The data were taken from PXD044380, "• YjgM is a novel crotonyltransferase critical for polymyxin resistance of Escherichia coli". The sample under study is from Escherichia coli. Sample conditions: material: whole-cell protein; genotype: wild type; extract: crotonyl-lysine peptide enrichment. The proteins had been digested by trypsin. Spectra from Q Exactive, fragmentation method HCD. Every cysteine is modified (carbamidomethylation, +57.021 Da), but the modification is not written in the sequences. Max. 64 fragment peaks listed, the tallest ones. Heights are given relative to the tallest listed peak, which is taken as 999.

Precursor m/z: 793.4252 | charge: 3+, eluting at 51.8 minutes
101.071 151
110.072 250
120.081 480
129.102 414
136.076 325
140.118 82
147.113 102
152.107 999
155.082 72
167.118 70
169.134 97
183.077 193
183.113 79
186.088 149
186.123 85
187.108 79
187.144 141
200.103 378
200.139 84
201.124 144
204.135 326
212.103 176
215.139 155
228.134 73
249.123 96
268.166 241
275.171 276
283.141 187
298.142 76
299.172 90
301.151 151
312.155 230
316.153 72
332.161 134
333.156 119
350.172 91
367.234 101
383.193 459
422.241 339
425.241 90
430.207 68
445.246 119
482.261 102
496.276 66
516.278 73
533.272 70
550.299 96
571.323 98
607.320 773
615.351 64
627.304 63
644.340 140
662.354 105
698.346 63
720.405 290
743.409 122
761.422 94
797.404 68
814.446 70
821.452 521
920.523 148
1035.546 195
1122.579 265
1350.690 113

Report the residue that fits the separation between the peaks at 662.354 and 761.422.
The residue mass of valine (V) is 99.068, which matches the gap of 99.068.

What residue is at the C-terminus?
Lysine (K).

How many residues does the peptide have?
Its length is 22 residues.

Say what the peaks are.
- 607.320: y6
- 821.452: y8
- 120.081: immonium F
- 383.193: int. AK[+68.0262]D
- 129.102: y1-H2O
- 200.103: b2
- 422.241: y4
- 204.135: y2
- 720.405: y7
- 275.171: y3
- 1122.579: y11
- 268.166: int. AK[+68.0262]
- 312.155: int. K[+68.0262]D
- 1035.546: y10
- 183.077: b2-NH3
- 283.141: b3-H2O
- 215.139: int. TL
- 101.071: immonium Q
- 301.151: b3
- 186.088: int. GQ
- 920.523: y9
- 201.124: int. LS
- 187.144: int. TL-CO
- 644.340: b6-H2O
- 332.161: int. TFT-H2O
- 743.409: b7-H2O
- 333.156: int. GQF
- 1350.690: y13
- 662.354: b6
- 147.113: y1
- 482.261: int. VAK[+68.0262]D
- 367.234: int. VAK[+68.0262]
- 550.299: y5
- 249.123: int. TF
- 761.422: b7
- 350.172: int. TFT
- 425.241: int. K[+68.0262]DL
- 299.172: int. LGQ
- 186.123: y2-H2O
- 187.108: y2-NH3
- 183.113: int. LS-H2O
- 298.142: int. DLS-H2O
- 316.153: int. DLS
- 814.446: b8-H2O
- 533.272: y5-NH3
- 430.207: b4-H2O
- 496.276: int. AK[+68.0262]DL

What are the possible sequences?
AQTFTLVAK[+68.0262]DLSDVTLGQFAGK [0.99]

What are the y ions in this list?
y1, y2, y3, y4, y5, y6, y7, y8, y9, y10, y11 and y13.

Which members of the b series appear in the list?
b2, b3, b6 and b7.